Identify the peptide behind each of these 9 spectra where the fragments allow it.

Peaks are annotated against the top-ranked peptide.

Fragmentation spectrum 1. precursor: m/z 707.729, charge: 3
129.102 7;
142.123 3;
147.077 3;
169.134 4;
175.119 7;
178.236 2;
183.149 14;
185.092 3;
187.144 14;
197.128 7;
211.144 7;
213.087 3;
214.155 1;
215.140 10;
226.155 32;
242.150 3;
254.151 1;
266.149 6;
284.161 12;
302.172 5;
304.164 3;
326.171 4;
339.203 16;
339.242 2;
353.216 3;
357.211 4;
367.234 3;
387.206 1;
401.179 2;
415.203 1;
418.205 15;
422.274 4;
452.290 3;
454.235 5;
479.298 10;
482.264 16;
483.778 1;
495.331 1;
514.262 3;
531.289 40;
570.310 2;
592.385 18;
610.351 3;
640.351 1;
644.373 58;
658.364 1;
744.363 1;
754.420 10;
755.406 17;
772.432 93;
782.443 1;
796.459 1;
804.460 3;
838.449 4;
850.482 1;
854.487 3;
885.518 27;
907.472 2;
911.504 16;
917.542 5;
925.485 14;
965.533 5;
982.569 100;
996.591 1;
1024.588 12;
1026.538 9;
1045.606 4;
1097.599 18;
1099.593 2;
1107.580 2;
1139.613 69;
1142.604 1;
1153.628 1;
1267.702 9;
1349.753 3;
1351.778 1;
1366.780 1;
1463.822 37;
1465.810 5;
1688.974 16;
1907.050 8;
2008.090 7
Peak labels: 175.119 y(1) +R; 304.164 y(2) +E; 418.205 y(3) +N; 531.289 y(4) +L; 266.149 y(4)(2+); 644.373 y(5) +I; 772.432 y(6) +Q; 885.518 y(7) +L; 982.569 y(8) +P; 1097.599 y(9) +D; 1267.702 y(11) +GI; 1366.780 y(12) +V; 1463.822 y(13) +P; 796.459 y(14)(2+) +K; 1688.974 y(15) +P; 1907.050 y(17) +SM; 2008.090 y(18) +T; 215.140 b(2) +IT; 302.172 b(3) +S; 658.364 b(6) +MPK; 854.487 b(8) +PV; 911.504 b(9) +G; 1024.588 b(10) +I; 1139.613 b(11) +D; 570.310 b(11)(2+); 1349.753 b(13) +PL; 401.179 y(3)-NH3; 514.262 y(4)-NH3; 754.420 y(6)-H2O; 197.128 b(2)-H2O; 284.161 b(3)-H2O; 415.203 b(4)-H2O; 640.351 b(6)-H2O; 187.144 a(2); 996.591 a(10); 183.149 internal PL-CO; 185.092 internal DP-CO; 211.144 internal PL; 213.087 internal DP; 214.155 internal LQ-CO; 226.155 internal PK; 242.150 internal LQ; 254.151 internal PVG; 326.171 internal IDP; 339.203 internal PLQ; 367.234 internal PVGI; 422.274 internal PKPV; 452.290 internal PLQI; 479.298 internal PKPVG; 482.264 internal PVGID; 592.385 internal PKPVGI
Best match: ITSMPKPVGIDPLQILNER, 99%
Theoretical neutral mass: 2120.1664 Da | Matched intensity: 86% | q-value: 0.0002

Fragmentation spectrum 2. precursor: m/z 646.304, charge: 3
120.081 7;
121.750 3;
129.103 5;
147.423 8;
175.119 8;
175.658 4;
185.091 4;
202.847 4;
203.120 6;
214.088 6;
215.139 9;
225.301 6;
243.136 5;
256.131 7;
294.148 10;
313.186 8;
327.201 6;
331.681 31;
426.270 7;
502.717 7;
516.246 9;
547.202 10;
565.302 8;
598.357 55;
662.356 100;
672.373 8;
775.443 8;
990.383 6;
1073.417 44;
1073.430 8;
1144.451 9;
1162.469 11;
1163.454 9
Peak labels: 294.148 y(2) +M(ox)K; 565.302 y(5) +SAL; 662.356 y(6) +P; 331.681 y(6)(2+); 775.443 y(7) +L; 547.202 b(4); 990.383 b(8); 1162.469 b(10) +TA; 129.103 y(1)-H2O; 598.357 y(6)-CH4SO; 1073.417 b(9)-H2O; 1144.451 b(10)-H2O; 185.091 internal PS; 256.131 internal PSA; 120.081 immonium F
Best match: FM(ox)DHPMSQTALPSALM(ox)K, 70% or FMDHPM(ox)SQTALPSALM(ox)K, 20%
The peaks do not settle the modification site.

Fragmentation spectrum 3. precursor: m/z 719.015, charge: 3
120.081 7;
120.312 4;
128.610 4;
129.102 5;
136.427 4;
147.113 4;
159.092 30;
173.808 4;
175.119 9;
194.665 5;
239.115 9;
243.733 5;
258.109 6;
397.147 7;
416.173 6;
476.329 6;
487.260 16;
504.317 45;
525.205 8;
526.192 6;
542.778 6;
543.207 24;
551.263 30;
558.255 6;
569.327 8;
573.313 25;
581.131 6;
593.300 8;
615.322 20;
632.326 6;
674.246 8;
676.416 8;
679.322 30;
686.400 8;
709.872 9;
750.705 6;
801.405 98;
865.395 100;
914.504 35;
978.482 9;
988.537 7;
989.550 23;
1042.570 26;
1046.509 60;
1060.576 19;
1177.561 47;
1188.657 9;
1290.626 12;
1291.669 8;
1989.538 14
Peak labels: 175.119 y(1) +R; 551.263 y(4) +TQM(ox); 679.322 y(5) +Q; 865.395 y(6) +W; 978.482 y(7) +I; 504.317 b(4); 1046.509 b(9); 1177.561 b(10) +M; 1290.626 b(11) +I; 487.260 y(4)-CH4SO; 615.322 y(5)-CH4SO; 801.405 y(6)-CH4SO; 543.207 internal PDTND; 674.246 internal PDTNDM; 159.092 immonium W
Best match: KYLVPDTNDMIWQTQM(ox)R, 90%
Theoretical neutral mass: 2154.0238 Da | Matched intensity: 62% | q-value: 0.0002

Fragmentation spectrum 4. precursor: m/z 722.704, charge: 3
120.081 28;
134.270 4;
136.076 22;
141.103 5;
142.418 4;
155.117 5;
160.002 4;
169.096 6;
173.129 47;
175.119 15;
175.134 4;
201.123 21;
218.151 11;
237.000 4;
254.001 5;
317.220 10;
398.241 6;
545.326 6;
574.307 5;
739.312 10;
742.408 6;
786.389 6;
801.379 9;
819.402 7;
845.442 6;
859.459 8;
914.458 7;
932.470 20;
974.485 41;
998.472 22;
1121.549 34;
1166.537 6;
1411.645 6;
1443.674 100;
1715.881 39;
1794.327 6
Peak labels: 218.151 y(2) +AK; 317.220 y(3) +V; 545.326 y(5) +EV; 974.485 y(9); 1121.549 y(10) +F; 1715.881 y(16); 201.123 b(2) +TV; 819.402 b(8); 932.470 b(9) +L; 786.389 y(7)-NH3; 801.379 b(8)-H2O; 914.458 b(9)-H2O; 173.129 a(2); 120.081 immonium F; 136.076 immonium Y
Best match: TVYSPPSSLLFGNEEEVVAK, 90%
Theoretical neutral mass: 2165.0892 Da | Matched intensity: 56% | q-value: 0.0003 | Protein match: MAP kinase-activating death domain protein (LOC113508383, A0A7E5X1X9) | Protein positions: 761-780

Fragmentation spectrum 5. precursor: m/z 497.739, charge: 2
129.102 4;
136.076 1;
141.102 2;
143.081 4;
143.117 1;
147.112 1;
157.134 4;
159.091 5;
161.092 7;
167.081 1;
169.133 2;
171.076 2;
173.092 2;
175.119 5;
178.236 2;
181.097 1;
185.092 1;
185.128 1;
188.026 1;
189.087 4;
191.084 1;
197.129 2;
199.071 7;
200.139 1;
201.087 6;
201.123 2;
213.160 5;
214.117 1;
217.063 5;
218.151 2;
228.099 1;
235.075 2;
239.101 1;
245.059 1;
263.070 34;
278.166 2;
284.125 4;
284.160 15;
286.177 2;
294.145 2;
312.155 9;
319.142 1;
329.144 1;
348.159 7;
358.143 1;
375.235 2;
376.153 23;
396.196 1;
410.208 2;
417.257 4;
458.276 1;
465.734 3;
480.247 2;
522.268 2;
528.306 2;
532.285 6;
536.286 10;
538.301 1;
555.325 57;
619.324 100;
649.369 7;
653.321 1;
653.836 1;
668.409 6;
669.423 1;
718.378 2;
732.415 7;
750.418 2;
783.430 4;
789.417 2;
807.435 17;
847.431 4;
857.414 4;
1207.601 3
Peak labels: 175.119 y(1) +R; 375.235 y(3) +SL; 522.268 y(4) +M(ox); 619.324 y(5) +P; 847.431 y(7) +DI; 263.070 b(2) +M(ox)D; 376.153 b(3) +I; 555.325 y(5)-CH4SO; 668.409 y(6)-CH4SO; 783.430 y(7)-CH4SO; 199.071 b(2)-CH4SO; 245.059 b(2)-H2O; 312.155 b(3)-CH4SO; 358.143 b(3)-H2O; 235.075 a(2); 348.159 a(3); 201.123 internal SL
Best match: M(ox)DIPM(ox)SLR, 99%
Theoretical neutral mass: 993.4623 Da | Matched intensity: 60% | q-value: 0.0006 | Protein match: Uncharacterized protein LOC113500244 (LOC113500244, A0A7E5W8D7) | Protein positions: 321-328

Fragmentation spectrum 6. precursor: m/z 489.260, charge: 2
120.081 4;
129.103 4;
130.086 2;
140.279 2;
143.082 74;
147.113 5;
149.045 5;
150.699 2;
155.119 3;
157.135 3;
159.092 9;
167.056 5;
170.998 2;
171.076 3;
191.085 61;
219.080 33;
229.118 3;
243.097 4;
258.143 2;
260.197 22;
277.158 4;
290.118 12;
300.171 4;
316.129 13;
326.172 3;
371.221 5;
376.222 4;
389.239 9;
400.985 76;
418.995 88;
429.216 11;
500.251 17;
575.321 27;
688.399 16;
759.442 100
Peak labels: 147.113 y(1) +K; 260.197 y(2) +L; 389.239 y(3) +E; 575.321 y(4) +W; 688.399 y(5) +L; 759.442 y(6) +A; 219.080 b(2) +SM; 290.118 b(3) +A; 129.103 y(1)-H2O; 130.086 y(1)-NH3; 371.221 y(6)-H2O(2+); 191.085 a(2); 300.171 internal LW; 316.129 internal WE; 429.216 internal LWE; 500.251 internal ALWE; 159.092 immonium W
Best match: SMALWELK, 99%
Theoretical neutral mass: 976.5052 Da | Matched intensity: 55% | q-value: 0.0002

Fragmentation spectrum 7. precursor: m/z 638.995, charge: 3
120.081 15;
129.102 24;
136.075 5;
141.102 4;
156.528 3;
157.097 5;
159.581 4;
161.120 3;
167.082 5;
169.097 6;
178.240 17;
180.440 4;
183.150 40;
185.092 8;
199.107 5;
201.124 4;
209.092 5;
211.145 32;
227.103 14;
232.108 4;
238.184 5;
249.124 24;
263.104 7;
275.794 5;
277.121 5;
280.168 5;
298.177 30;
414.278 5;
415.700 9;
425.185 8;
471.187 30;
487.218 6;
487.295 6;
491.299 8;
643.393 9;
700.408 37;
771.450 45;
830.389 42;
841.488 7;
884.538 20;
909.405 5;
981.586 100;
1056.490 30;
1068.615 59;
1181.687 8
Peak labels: 830.389 y(7); 415.700 y(7)(2+); 1056.490 y(9) +PE; 277.121 b(2) +EF; 129.102 y(1)-H2O; 487.218 b(4)-H2O; 841.488 b(7)-H2O; 249.124 a(2); 120.081 immonium F
Best match: EFIDIKIPEPEIDDNK, 60%

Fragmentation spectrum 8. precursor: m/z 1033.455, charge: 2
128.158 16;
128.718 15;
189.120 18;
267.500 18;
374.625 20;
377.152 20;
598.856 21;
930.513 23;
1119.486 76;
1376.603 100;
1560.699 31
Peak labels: 1119.486 y(9); 1376.603 y(11) +QE; 1560.699 y(13) +AI; 377.152 b(3) +TM(ox)Q
Best match: TM(ox)QEAIQEFSYTTEESR, 90%
Theoretical neutral mass: 2064.8946 Da | Matched intensity: 63% | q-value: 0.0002 | Protein match: Tetratricopeptide repeat protein 21B-like (LOC113500604, A0A7E5W9D5) | Protein positions: 643-659

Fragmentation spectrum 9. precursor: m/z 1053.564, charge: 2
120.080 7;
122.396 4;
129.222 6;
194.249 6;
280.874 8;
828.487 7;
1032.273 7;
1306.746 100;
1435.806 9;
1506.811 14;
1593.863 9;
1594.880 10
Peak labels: 1306.746 y(12); 1435.806 y(13) +E; 1506.811 y(14) +A; 1593.863 y(15) +S; 1594.880 y(15) M+1
Best match: AGSSPLSAEPVLAELALTHSR, 60%

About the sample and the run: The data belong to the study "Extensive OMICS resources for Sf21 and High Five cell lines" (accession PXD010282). Species in the dataset: Spodoptera frugiperda and Trichoplusia ni. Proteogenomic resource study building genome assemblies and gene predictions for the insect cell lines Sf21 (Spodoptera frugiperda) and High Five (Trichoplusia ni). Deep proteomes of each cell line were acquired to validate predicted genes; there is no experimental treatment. Enzymatic digestion was performed using trypsin. Fragment peaks have been charge-reduced to 1+ wherever their charge could be determined.